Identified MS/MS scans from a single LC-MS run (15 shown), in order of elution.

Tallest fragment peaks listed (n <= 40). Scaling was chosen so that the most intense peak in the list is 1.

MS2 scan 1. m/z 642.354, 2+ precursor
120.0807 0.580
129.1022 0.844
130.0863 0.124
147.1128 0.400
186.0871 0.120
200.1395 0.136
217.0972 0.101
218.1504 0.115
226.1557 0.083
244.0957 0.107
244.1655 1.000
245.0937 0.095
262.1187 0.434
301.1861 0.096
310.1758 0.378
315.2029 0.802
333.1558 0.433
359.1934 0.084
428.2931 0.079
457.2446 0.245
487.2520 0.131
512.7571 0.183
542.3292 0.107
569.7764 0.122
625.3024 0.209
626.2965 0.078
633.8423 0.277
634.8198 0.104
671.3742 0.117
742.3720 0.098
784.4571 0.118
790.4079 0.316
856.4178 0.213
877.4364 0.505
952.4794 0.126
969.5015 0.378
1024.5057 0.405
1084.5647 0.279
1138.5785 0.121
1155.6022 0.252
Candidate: KANGELENLPAK, probability 99%
Protein: Alanine--tRNA ligase (alaS, F0RBR1)
Peak identities: 147.11 = y1 +K; 218.15 = y2 +A; 315.20 = y3 +P; 542.33 = y5 +NL; 671.37 = y6 +E; 784.46 = y7 +L; 1084.56 = y10 +NGE; 1155.60 = y11 +A; 200.14 = b2 +KA; 742.37 = b7; 856.42 = b8 +N; 969.50 = b9 +L; 129.10 = y1-H2O; 130.09 = y1-NH3; 1138.58 = y11-NH3; 952.48 = b9-NH3; 633.84 = prec-NH3++

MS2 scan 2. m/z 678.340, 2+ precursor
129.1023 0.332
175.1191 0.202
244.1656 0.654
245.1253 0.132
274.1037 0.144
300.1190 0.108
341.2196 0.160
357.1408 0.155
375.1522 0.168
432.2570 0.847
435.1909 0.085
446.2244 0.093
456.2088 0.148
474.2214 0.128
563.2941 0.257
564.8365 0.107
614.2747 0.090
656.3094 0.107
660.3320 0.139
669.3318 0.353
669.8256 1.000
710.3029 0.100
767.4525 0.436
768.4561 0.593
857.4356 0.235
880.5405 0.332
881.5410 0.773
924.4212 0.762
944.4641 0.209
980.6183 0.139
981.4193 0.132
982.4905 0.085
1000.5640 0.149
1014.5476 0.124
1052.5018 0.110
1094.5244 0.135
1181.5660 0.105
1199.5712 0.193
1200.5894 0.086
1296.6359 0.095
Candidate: RFYGGEVDGISR, probability 90%
Protein: Peptidase M28 (Celly_2538, F0RIL1)
Peak identities: 175.12 = y1 +R; 432.26 = y4 +GIS; 1052.50 = y10; 1199.57 = y11 +F; 924.42 = b8; 1094.52 = b10 +GI; 1181.57 = b11 +S; 245.13 = y2-NH3; 669.33 = prec-H2O++; 669.83 = prec-NH3++
Likely also present: TGDTVLGNVRPPK [z=2] - 244.17 = y2; 274.10 = b3; 341.22 = y3; 375.15 = b4; 474.22 = b5; 767.45 = y7; 857.44 = b9; 880.54 = y8

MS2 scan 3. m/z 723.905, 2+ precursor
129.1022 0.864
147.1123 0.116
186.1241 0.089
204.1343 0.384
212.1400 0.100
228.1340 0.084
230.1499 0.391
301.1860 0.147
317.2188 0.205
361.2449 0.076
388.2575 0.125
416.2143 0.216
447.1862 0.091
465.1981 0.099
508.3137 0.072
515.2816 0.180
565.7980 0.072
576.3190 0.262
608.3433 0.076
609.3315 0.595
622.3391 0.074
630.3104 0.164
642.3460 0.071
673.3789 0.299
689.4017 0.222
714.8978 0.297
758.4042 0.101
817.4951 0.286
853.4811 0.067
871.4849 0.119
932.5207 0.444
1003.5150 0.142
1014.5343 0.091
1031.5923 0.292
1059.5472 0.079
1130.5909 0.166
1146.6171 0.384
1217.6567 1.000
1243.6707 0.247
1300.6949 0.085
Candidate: TKADVDKLGMALGK, probability 99%
Protein: Elongation factor G (fusA, F0REZ0)
Peak identities: 147.11 = y1 +K; 204.13 = y2 +G; 317.22 = y3 +L; 388.26 = y4 +A; 576.32 = y6 +GM; 689.40 = y7 +L; 817.50 = y8 +K; 932.52 = y9 +D; 1031.59 = y10 +V; 1146.62 = y11 +D; 1217.66 = y12 +A; 609.33 = y12++; 673.38 = y13++ +K; 230.15 = b2 +TK; 301.19 = b3 +A; 416.21 = b4 +D; 515.28 = b5 +V; 630.31 = b6 +D; 758.40 = b7 +K; 871.48 = b8 +L; 1059.55 = b10 +GM; 1130.59 = b11 +A; 565.80 = b11++; 1243.67 = b12 +L; 622.34 = b12++; 1300.69 = b13 +G; 129.10 = y1-H2O; 186.12 = y2-H2O; 212.14 = b2-H2O; 853.48 = b8-H2O; 714.90 = prec-H2O++

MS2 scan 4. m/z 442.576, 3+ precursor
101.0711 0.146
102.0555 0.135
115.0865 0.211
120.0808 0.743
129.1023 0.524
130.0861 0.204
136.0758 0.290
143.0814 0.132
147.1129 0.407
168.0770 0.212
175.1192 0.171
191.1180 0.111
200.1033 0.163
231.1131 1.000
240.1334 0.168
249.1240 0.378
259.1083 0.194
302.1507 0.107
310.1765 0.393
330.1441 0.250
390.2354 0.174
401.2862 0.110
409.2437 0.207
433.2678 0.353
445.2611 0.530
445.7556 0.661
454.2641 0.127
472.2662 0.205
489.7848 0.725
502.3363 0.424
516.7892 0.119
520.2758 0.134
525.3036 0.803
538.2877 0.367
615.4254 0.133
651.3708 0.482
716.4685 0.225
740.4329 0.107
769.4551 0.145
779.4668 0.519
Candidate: EFAAQKIEVYK, probability 99%
Protein: Inosine/uridine-preferring nucleoside hydrolase (Celly_1373, F0RHT6)
Peak identities: 147.11 = y1 +K; 310.18 = y2 +Y; 409.24 = y3 +V; 538.29 = y4 +E; 651.37 = y5 +I; 779.47 = y6 +K; 390.24 = y6++; 454.26 = y7++ +Q; 489.78 = y8++ +A; 525.30 = y9++ +A; 129.10 = y1-H2O; 130.09 = y1-NH3; 520.28 = y4-H2O; 445.26 = y7-H2O++; 445.76 = y7-NH3++; 516.79 = y9-NH3++; 259.11 = b2-H2O; 330.14 = b3-H2O; 102.06 = a1; 249.12 = a2; 115.09 = int AA-CO; 143.08 = int AA; 200.10 = int AQ; 101.07 = imm. Q; 120.08 = imm. F; 136.08 = imm. Y

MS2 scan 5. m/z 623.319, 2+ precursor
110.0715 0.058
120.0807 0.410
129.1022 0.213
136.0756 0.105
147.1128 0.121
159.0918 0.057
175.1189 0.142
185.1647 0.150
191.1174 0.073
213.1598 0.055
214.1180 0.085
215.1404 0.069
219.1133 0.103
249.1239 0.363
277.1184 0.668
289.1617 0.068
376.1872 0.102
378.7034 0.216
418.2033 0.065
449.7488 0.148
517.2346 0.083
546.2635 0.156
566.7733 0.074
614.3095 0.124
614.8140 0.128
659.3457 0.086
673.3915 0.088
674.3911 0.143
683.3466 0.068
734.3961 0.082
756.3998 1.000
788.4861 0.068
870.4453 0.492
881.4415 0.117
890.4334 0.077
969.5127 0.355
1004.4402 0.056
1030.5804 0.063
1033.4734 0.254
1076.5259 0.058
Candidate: FEVNPIQENR, probability 99%
Protein: Probable alpha-L-glutamate ligase (Celly_1153, F0RFN3)
Peak identities: 175.12 = y1 +R; 289.16 = y2 +N; 418.20 = y3 +E; 546.26 = y4 +Q; 659.35 = y5 +I; 756.40 = y6 +P; 378.70 = y6++; 870.45 = y7 +N; 969.51 = y8 +V; 277.12 = b2 +FE; 376.19 = b3 +V; 683.35 = b6-NH3; 249.12 = a2; 614.31 = prec-H2O++; 214.12 = int VN; 120.08 = imm. F; 614.81 = prec-H2O++ 13C

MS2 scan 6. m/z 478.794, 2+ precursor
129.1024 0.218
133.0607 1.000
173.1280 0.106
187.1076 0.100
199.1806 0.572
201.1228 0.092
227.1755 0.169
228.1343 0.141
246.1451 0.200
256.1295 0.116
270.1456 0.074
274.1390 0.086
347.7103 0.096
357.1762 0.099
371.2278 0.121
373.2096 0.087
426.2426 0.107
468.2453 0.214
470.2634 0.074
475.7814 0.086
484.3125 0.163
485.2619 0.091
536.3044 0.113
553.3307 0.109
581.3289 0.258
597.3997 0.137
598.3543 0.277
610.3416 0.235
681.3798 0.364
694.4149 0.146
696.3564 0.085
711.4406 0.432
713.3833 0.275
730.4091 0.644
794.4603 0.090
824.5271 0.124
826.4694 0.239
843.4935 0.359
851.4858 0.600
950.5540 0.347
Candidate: ILKELNLN, probability 99%
Protein: Phosphoglucomutase/phosphomannomutase alpha/beta/alpha domain I (Celly_2561, F0RIN4)
Peak identities: 133.06 = y1 +N; 246.15 = y2 +L; 730.41 = y6; 843.49 = y7 +L; 227.18 = b2 +IL; 484.31 = b4 +KE; 597.40 = b5 +L; 711.44 = b6 +N; 824.53 = b7 +L; 228.13 = y2-H2O; 713.38 = y6-NH3; 826.47 = y7-NH3; 694.41 = b6-NH3; 347.71 = b6-NH3++; 199.18 = a2; 357.18 = int ELN; 371.23 = int LKE; 470.26 = int ELNL
Likely also present: ISSVVVGIAGQHIR [z=3] - 201.12 = b2; 610.34 = y5; 681.38 = y6; 794.46 = y7; 851.49 = y8; 950.55 = y9

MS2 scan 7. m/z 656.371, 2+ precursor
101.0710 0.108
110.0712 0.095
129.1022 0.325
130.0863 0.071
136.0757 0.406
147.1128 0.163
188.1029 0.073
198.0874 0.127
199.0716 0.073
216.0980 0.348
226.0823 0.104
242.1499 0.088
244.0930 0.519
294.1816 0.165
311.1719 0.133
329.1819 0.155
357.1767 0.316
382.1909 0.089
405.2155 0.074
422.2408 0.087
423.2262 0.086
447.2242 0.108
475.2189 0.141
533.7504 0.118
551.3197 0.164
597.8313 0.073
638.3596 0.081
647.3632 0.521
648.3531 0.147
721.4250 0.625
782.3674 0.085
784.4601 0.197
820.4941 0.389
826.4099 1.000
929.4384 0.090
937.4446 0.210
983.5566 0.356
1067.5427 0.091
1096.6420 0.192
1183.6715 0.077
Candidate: QSLYVGIKEFK, probability 99%
Protein: Methionine aminopeptidase (map, F0RB53)
Peak identities: 147.11 = y1 +K; 294.18 = y2 +F; 423.23 = y3 +E; 551.32 = y4 +K; 721.43 = y6 +GI; 820.49 = y7 +V; 983.56 = y8 +Y; 1096.64 = y9 +L; 1183.67 = y10 +S; 216.10 = b2 +QS; 329.18 = b3 +L; 129.10 = y1-H2O; 130.09 = y1-NH3; 405.22 = y3-H2O; 198.09 = b2-H2O; 199.07 = b2-NH3; 311.17 = b3-H2O; 475.22 = b4-NH3; 101.07 = a1; 188.10 = a2; 647.36 = prec-H2O++; 136.08 = imm. Y

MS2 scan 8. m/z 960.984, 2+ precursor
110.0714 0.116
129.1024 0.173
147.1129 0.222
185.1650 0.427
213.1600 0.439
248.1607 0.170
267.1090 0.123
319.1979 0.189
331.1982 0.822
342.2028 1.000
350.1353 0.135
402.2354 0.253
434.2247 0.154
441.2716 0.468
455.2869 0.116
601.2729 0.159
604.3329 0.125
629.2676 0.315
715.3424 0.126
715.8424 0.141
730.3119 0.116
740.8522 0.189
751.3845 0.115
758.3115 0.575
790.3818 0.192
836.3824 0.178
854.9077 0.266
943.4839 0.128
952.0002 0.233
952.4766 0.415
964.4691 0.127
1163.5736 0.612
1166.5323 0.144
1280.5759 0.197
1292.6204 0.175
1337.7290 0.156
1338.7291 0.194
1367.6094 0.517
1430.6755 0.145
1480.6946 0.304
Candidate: VIEVLSNSDKSWEDATK, probability 99%
Protein: Dodecin (Celly_1897, F0RCM3)
Peak identities: 147.11 = y1 +K; 248.16 = y2 +T; 319.20 = y3 +A; 434.22 = y4 +D; 836.38 = y7 +SWE; 964.47 = y8 +K; 1166.53 = y10 +SD; 1280.58 = y11 +N; 1367.61 = y12 +S; 1480.69 = y13 +L; 740.85 = y13++; 790.38 = y14++ +V; 854.91 = y15++ +E; 213.16 = b2 +VI; 342.20 = b3 +E; 441.27 = b4 +V; 129.10 = y1-H2O; 185.17 = a2; 952.48 = prec-NH3++; 455.29 = int IEVL

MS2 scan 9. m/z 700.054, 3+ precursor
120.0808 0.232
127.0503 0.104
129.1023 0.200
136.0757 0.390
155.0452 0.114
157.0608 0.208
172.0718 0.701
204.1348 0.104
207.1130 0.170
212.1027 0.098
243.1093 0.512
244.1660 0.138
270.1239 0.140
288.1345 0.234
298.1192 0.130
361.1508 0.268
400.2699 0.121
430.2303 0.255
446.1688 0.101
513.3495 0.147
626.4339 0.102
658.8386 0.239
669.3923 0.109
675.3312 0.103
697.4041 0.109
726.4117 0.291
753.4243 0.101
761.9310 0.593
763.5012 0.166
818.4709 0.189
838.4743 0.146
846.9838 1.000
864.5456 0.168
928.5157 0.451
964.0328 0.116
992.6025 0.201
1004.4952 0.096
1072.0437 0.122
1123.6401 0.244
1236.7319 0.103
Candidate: GNAYGLANTLMQTHILRPK, probability 90%
Protein: Phytoene desaturase (Celly_0458, F0R9H1)
Peak identities: 244.17 = y2 +PK; 400.27 = y3 +R; 513.35 = y4 +L; 626.43 = y5 +I; 763.50 = y6 +H; 864.55 = y7 +T; 992.60 = y8 +Q; 1123.64 = y9 +M; 1236.73 = y10 +L; 669.39 = y11++ +T; 726.41 = y12++ +N; 761.93 = y13++ +A; 818.47 = y14++ +L; 846.98 = y15++ +G; 928.52 = y16++ +Y; 964.03 = y17++ +A; 172.07 = b2 +GN; 243.11 = b3 +A; 129.10 = y1-H2O; 753.42 = y13-NH3++; 838.47 = y15-NH3++; 155.05 = b2-NH3; 446.17 = b5-NH3; 136.08 = imm. Y

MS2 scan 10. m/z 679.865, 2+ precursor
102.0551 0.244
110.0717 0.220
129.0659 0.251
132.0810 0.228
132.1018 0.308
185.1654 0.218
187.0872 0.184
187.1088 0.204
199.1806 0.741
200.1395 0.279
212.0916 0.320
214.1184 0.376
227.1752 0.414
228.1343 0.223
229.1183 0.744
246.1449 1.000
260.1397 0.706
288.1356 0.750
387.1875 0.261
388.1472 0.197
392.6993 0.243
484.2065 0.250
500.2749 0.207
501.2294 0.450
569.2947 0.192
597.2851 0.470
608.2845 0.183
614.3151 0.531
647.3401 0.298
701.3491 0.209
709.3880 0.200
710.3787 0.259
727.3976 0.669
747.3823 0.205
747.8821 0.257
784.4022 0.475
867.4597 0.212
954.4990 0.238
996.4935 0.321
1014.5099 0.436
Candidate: LLSGENIGTEVNL, probability 99%
Protein: Uridylate kinase (pyrH, F0RC26)
Peak identities: 132.10 = y1 +L; 246.14 = y2 +N; 227.18 = b2 +LL; 500.27 = b5 +SGE; 614.32 = b6 +N; 727.40 = b7 +I; 1014.51 = b10 +GTE; 228.13 = y2-H2O; 229.12 = y2-NH3; 597.29 = b6-NH3; 709.39 = b7-H2O; 710.38 = b7-NH3; 867.46 = b9-H2O; 996.49 = b10-H2O; 199.18 = a2; 214.12 = int VN; 387.19 = int LSGE; 388.15 = int SGEN; 102.06 = imm. E

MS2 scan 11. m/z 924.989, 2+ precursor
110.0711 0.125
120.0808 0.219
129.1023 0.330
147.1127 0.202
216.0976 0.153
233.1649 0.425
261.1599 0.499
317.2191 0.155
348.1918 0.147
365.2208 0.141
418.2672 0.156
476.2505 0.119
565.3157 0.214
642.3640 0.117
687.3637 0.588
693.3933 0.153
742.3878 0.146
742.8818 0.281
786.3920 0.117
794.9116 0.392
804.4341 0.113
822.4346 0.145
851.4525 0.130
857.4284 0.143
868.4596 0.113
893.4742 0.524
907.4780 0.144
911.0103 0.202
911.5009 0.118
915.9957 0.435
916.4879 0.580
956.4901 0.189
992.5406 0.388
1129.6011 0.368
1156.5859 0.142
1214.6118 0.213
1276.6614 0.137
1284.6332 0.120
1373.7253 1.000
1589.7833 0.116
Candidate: FLSQPFHVAEQFTGLK, probability 99%
Protein: ATP synthase subunit beta (atpD, F0RER9)
Peak identities: 147.11 = y1 +K; 317.22 = y3 +GL; 418.27 = y4 +T; 693.39 = y6 +QF; 822.43 = y7 +E; 893.47 = y8 +A; 992.54 = y9 +V; 1129.60 = y10 +H; 1276.66 = y11 +F; 1373.73 = y12 +P; 687.36 = y12++; 794.91 = y14++ +SQ; 851.45 = y15++ +L; 261.16 = b2 +FL; 348.19 = b3 +S; 476.25 = b4 +Q; 857.43 = b7 +PFH; 956.49 = b8 +V; 1156.59 = b10 +AE; 1284.63 = b11 +Q; 1589.78 = b14 +FTG; 129.10 = y1-H2O; 804.43 = y7-H2O; 742.39 = y13-H2O++; 742.88 = y13-NH3++; 786.39 = b14-H2O++; 233.16 = a2; 216.10 = int SQ; 110.07 = imm. H; 120.08 = imm. F

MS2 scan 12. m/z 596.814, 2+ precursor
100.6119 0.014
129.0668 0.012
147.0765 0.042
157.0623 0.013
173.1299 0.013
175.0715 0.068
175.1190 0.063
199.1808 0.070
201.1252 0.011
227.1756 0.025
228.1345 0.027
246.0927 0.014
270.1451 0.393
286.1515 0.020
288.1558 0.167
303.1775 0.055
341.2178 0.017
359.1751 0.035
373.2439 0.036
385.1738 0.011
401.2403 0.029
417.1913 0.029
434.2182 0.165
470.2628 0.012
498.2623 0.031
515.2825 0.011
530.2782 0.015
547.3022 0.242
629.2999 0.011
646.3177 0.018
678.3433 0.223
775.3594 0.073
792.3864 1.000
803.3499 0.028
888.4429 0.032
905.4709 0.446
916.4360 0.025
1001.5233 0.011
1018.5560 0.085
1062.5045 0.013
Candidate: SSLINMLMQR, probability 99%
Protein: Probable GTP-binding protein EngB (engB, F0RDS3)
Peak identities: 175.12 = y1 +R; 303.18 = y2 +Q; 434.22 = y3 +M; 547.30 = y4 +L; 678.34 = y5 +M; 792.39 = y6 +N; 905.47 = y7 +I; 1018.56 = y8 +L; 175.07 = b2 +SS; 288.16 = b3 +L; 401.24 = b4 +I; 515.28 = b5 +N; 646.32 = b6 +M; 286.15 = y2-NH3; 417.19 = y3-NH3; 530.28 = y4-NH3; 775.36 = y6-NH3; 888.44 = y7-NH3; 1001.52 = y8-NH3; 157.06 = b2-H2O; 270.15 = b3-H2O; 629.30 = b6-NH3; 147.08 = a2; 373.24 = a4; 173.13 = int SL-CO; 199.18 = int LI-CO; 201.13 = int SL; 227.18 = int LI; 228.13 = int IN; 246.09 = int NM; 341.22 = int LIN; 359.18 = int INM

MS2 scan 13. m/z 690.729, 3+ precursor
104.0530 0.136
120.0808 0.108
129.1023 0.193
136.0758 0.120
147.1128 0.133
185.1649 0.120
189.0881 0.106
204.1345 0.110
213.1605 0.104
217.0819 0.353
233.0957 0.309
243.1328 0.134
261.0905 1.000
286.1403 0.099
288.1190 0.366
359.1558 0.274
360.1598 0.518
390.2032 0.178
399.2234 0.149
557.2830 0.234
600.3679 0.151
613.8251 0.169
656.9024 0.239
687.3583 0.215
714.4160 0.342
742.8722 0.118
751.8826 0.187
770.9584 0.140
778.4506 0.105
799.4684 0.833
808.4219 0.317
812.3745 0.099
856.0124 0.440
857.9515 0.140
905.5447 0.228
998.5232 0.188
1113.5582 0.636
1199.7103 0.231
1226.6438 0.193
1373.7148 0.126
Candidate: MEVLGIDIGGSGIKGALVNVK, probability 90%
Protein: Polyphosphate--glucose phosphotransferase (Celly_2272, F0RGA1)
Peak identities: 147.11 = y1 +K; 1199.71 = y13; 656.90 = y14++ +I; 714.42 = y15++ +D; 770.96 = y16++ +I; 799.47 = y17++ +G; 856.01 = y18++ +L; 905.54 = y19++ +V; 261.09 = b2 +ME; 360.16 = b3 +V; 129.10 = y1-H2O; 233.10 = a2; 185.16 = int VL-CO; 213.16 = int VL; 286.14 = int GID; 399.22 = int EVLG; 104.05 = imm. M

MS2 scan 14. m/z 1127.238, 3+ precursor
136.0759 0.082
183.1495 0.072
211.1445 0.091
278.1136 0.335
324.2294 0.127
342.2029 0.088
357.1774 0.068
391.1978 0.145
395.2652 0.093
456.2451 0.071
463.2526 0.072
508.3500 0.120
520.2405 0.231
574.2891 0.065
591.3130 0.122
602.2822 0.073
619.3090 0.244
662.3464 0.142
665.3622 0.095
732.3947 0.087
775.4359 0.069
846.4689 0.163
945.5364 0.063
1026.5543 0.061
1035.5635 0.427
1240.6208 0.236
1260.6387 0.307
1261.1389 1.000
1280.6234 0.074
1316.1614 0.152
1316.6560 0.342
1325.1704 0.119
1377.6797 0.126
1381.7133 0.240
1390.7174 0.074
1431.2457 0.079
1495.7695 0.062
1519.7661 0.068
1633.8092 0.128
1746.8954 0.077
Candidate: YNIEVIQPSEDIQNLFVHPSIYDANYGIK, probability 90%
Protein: Aspartate racemase (Celly_0378, F0RI87)
Peak identities: 665.36 = y6; 1240.62 = y11; 1377.68 = y12 +H; 278.11 = b2 +YN; 391.20 = b3 +I; 520.24 = b4 +E; 619.31 = b5 +V; 732.39 = b6 +I; 463.25 = y4-NH3; 602.28 = b5-NH3; 342.20 = int IEV; 357.18 = int NIE; 456.25 = int NIEV; 136.08 = imm. Y
Likely also present: AIPILLNEDTDLVALAQTGTGK [z=2] - 395.27 = b4; 508.35 = b5; 591.31 = y6; 662.35 = y7; 775.44 = y8; 846.47 = y9; 945.54 = y10

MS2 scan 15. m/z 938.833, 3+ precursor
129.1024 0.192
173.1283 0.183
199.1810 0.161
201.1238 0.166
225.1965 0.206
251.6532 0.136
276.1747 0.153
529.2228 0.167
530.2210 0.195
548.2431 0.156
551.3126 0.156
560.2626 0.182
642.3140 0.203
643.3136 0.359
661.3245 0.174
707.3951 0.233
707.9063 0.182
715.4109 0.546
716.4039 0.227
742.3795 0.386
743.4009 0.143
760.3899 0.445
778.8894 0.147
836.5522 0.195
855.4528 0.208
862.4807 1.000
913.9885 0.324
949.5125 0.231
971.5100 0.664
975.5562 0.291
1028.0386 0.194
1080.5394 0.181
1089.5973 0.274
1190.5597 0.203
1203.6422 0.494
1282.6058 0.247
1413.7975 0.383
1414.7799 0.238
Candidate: TVMTDLVLPSETNPLNNLFGGELLAR, probability 90%
Protein: Thioesterase superfamily protein (Celly_1426, F0RHY9)
Peak identities: 715.41 = y7; 862.48 = y8 +F; 975.56 = y9 +L; 1089.60 = y10 +N; 1203.64 = y11 +N; 1413.80 = y13 +PL; 707.40 = y13++; 971.51 = y18++; 1028.04 = y19++ +L; 201.12 = b2 +TV; 548.24 = b5 +MTD; 661.32 = b6 +L; 760.39 = b7 +V; 913.99 = y17-H2O++; 530.22 = b5-H2O; 643.31 = b6-H2O; 742.38 = b7-H2O; 855.45 = b8-H2O; 173.13 = a2; 529.22 = int PSETN

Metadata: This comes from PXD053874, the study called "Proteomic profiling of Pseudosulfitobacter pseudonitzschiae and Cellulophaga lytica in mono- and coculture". The study's record names Cellulophaga lytica and Pseudosulfitobacter pseudonitzschiae. Conditions of this sample: material: cells from agar colonies; medium: RMAR agar (1.2% agar). Protein digestion was performed with trypsin. How were the spectra acquired? On Orbitrap Exploris 480, using HCD.